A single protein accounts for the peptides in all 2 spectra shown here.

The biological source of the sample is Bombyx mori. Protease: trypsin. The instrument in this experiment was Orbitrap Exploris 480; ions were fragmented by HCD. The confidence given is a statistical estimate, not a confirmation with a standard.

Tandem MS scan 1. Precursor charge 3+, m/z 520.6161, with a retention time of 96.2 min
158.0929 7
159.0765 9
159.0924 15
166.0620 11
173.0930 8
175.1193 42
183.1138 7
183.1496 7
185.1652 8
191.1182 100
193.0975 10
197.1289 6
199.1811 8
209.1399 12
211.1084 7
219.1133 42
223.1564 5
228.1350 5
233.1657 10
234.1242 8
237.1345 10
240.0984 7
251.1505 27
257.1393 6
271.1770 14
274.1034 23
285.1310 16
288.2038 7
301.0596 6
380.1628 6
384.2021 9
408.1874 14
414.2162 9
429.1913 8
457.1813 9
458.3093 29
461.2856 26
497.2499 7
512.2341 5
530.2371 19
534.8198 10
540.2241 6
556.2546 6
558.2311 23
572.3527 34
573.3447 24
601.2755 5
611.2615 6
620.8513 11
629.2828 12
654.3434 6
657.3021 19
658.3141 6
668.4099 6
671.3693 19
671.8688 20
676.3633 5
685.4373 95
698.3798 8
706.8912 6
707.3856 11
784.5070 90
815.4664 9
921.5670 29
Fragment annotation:
- y1 +R, 175.12
- y2 +L, 288.20
- y4 +GI, 458.31
- y5 +N, 572.35
- y6 +I, 685.44
- y7 +V, 784.51
- y8 +H, 921.57
- y8 2+, 461.29
- y9 2+ +F, 534.82
- y11 2+ +GD, 620.85
- y12 2+ +T, 671.37
- y13 2+ +A, 706.89
- b2 +FA, 219.11
- y1-NH3, 158.09
- y2-NH3, 271.18
- y6-NH3, 668.41
- y13-NH3 2+, 698.38
- a2, 191.12
- internal TG, 159.08
- internal AT, 173.09
- internal HV-CO, 209.14
- internal IN, 228.14
- internal HV, 237.13
- internal TGD, 274.10
- internal FHV, 384.20
- internal GDFH, 457.18
- y12 2+ iso1, 671.87
Ranking: {"FATGDFHVINGILR": "99%"}

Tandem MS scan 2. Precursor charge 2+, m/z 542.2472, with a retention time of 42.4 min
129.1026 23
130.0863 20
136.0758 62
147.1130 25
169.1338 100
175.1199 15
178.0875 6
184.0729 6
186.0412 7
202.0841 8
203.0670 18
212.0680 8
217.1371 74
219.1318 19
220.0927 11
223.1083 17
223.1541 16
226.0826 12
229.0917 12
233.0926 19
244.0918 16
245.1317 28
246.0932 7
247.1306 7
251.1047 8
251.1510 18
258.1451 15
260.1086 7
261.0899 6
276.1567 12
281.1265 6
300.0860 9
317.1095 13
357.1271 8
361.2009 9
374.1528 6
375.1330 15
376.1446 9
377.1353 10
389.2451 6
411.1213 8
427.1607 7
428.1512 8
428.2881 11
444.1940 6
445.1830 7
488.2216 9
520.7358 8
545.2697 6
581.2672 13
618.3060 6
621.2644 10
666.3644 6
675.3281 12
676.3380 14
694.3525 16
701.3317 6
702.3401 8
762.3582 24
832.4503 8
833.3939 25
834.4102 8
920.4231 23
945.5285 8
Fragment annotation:
- y1 +R, 175.12
- y2 +W, 361.20
- y5 +GAE, 618.31
- y6 +G, 675.33
- y7 +S, 762.36
- y8 +A, 833.39
- y9 +S, 920.42
- b2 +YS, 251.10
- b2-H2O, 233.09
- a2, 223.11
- internal SGG-H2O, 184.07
- internal SGG, 202.08
- internal GAEW, 444.19
- Imm-Y, 136.08
Ranking: {"YSASGGAEWR": "99%"}
Likely interfering peptide: HLENSLIEK [z=2] - y1 147.11, b2 251.15, y2 276.16, y3 389.25, b6 694.35, y7 832.45, y8 945.53

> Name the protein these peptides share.
Exportin-2 (A0A8R2ANK0).

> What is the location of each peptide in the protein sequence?
FATGDFHVINGILR (139-152), YSASGGAEWR (417-426).

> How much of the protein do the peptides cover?
24 of 966 residues, which is 2%.